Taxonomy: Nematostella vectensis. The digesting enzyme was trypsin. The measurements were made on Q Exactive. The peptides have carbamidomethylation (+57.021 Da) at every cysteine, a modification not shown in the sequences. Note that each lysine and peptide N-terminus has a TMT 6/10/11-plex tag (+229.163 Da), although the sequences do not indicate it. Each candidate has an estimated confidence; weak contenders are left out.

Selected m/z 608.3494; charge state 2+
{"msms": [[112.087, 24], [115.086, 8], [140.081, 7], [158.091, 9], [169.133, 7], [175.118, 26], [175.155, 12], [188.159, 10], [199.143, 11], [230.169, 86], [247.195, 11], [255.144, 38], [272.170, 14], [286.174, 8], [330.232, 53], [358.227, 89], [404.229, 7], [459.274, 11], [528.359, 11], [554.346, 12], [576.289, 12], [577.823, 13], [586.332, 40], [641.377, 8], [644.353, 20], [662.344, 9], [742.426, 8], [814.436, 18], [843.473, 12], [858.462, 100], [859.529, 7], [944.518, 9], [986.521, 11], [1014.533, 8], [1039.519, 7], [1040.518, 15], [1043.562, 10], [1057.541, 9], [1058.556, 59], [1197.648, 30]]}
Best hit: QPVSTTTPR, probability 99%
Modifications: only the fixed ones; Chemical formula: C49[13C]4H91N14[15N]O17; Precursor error: +1.7 ppm; Bonds covered: 7 of 8; Protein match: RING-type domain-containing protein (NEMVEDRAFT_v1g107277, A7S753); Position in protein: 92-100; Measured neutral mass: 1214.684 Da; Order not shown by the fragments: P2-V3
Ions assigned:
112.087: imm R-NH3
158.091: y1-NH3
175.118: y1
230.169: intact tag
255.144: y2-NH3
272.170: y2
330.232: a1
358.227: b1
554.346: b3
641.377: b4
662.344: y6
742.426: b5
843.473: b6
858.462: y8
944.518: b7